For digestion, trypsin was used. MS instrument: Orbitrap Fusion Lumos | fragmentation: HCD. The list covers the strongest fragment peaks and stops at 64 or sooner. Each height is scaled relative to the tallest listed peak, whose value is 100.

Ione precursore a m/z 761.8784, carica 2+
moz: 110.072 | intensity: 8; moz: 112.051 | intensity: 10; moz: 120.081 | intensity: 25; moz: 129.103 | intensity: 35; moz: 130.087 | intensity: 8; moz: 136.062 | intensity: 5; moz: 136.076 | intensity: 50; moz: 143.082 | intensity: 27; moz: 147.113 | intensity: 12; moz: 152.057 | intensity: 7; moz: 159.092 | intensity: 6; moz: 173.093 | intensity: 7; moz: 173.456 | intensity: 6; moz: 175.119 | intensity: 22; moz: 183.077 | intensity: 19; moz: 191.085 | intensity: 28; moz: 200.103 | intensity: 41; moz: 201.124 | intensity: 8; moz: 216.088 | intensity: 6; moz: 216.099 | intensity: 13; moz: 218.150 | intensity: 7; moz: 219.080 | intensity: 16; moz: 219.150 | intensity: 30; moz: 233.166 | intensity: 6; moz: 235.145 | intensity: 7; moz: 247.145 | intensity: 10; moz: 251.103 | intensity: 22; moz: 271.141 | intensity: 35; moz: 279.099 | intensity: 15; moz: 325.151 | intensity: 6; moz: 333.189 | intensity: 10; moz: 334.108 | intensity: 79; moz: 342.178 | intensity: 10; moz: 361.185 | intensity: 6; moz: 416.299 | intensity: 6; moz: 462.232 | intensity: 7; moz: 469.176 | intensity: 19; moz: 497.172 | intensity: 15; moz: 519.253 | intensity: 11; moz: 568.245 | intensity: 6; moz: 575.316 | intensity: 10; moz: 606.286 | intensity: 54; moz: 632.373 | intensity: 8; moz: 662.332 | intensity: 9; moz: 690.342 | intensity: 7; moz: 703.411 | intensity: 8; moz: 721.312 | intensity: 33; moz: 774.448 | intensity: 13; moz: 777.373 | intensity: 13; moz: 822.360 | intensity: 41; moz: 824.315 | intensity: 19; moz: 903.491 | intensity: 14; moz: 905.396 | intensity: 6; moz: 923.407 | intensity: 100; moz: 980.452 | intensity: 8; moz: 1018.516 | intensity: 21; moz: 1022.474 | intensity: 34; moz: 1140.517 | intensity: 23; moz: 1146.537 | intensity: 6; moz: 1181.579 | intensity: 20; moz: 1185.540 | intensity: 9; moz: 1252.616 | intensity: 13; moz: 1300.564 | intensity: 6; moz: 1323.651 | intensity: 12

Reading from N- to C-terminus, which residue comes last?
K (lysine).

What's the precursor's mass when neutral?
1521.742 Da, where the mass equals 2 times (m/z − 1.00728).

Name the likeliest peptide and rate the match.
AQAAYDEAASEIRK, 0.99

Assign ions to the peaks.
136.076 = Imm-Y | 200.103 = b2 | 129.103 = y1-H2O | 271.141 = b3 | 1018.516 = y9 | 1181.579 = y10 | 183.077 = b2-NH3 | 903.491 = y8 | 774.448 = y7 | 1252.616 = y11 | 147.113 = y1 | 1323.651 = y12 | 342.178 = b4 | 662.332 = y12 2+ | 703.411 = y6 | 130.087 = y1-NH3 | 632.373 = y5 | 416.299 = y3 | 325.151 = b4-NH3

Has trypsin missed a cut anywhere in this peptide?
1, namely after R13.